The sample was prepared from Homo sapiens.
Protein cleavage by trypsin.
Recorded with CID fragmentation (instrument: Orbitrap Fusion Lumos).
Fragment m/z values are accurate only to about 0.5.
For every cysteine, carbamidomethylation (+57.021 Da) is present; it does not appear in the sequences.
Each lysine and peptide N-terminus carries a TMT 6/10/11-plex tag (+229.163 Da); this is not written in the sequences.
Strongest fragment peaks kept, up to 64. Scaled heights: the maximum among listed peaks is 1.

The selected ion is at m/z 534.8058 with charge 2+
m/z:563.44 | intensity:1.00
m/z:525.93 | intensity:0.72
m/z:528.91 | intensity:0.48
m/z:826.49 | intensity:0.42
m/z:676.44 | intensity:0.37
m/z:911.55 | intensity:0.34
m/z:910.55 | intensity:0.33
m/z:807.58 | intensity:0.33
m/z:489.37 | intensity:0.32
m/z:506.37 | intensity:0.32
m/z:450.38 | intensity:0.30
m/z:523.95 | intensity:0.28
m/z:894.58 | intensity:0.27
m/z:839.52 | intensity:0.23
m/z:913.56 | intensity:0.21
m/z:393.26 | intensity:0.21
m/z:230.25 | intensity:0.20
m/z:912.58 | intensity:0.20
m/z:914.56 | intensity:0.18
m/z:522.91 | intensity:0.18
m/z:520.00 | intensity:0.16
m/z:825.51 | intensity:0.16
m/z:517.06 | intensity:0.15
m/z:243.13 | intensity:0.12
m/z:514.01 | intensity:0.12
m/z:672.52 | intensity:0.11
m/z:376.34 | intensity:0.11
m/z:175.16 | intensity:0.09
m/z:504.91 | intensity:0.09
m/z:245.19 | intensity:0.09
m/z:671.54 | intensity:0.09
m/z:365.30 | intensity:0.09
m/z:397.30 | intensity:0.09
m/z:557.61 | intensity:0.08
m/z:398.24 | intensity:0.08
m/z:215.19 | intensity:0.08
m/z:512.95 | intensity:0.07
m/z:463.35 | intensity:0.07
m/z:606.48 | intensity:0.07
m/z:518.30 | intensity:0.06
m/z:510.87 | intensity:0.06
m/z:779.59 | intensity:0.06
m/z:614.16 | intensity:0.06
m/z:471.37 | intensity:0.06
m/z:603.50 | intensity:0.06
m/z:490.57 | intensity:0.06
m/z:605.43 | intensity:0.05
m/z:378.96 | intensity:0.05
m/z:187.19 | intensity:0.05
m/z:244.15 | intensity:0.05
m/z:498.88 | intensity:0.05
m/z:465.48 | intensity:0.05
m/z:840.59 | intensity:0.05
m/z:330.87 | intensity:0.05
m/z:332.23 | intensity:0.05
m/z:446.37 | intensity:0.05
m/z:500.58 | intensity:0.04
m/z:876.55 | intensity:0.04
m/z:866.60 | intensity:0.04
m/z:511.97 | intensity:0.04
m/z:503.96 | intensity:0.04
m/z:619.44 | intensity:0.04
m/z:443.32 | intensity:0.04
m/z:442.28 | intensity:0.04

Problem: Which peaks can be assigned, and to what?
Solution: 175.16 y1, 506.37 y4, 619.44 y5, 676.44 y6, 393.26 b1, 450.38 b2, 563.44 b3, 807.58 b5, 894.58 b6, 245.19 y2-NH3, 489.37 y4-NH3, 876.55 b6-H2O, 365.30 a1, 779.59 a5, 866.60 a6, 525.93 precursor-H2O++, 490.57 y4-NH3 M+1

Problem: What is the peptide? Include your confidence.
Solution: YGIPFSR
Confidence in the match: probable
Close rivals: nothing close

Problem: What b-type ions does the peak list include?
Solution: b1, b2, b3, b5 and b6.

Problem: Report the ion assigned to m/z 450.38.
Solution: Ion b2 is the peak at m/z 450.38: the first 2 residues (YG), charge 1+.

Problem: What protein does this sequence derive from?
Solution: Lysine-specific demethylase 4B (KDM4B, O94953), residues 254 to 260.

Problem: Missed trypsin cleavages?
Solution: No.